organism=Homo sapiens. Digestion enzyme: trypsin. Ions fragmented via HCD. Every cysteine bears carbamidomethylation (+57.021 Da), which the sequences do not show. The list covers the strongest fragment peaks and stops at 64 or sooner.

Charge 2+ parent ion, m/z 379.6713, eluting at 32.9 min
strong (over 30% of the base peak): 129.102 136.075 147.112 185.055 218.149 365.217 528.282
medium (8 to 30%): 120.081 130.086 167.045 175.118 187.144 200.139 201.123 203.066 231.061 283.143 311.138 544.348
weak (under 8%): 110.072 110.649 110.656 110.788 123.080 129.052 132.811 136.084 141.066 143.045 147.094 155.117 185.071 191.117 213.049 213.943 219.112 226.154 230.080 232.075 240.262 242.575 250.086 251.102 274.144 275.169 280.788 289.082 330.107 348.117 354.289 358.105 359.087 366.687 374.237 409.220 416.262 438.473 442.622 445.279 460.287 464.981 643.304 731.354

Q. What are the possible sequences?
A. DDYFAK [99%]

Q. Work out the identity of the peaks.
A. {"147.11": "y1", "218.15": "y2", "365.22": "y3", "528.28": "y4", "643.30": "y5", "231.06": "b2", "129.10": "y1-H2O", "130.09": "y1-NH3", "200.14": "y2-H2O", "201.12": "y2-NH3", "213.05": "b2-H2O", "203.07": "a2", "191.12": "FA-CO internal", "219.11": "FA internal", "283.14": "YF-CO internal", "311.14": "YF internal", "120.08": "immonium F", "136.08": "immonium Y"}

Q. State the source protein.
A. Lupus La protein (SSB, P05455), residues 186 to 191.

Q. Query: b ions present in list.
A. b2.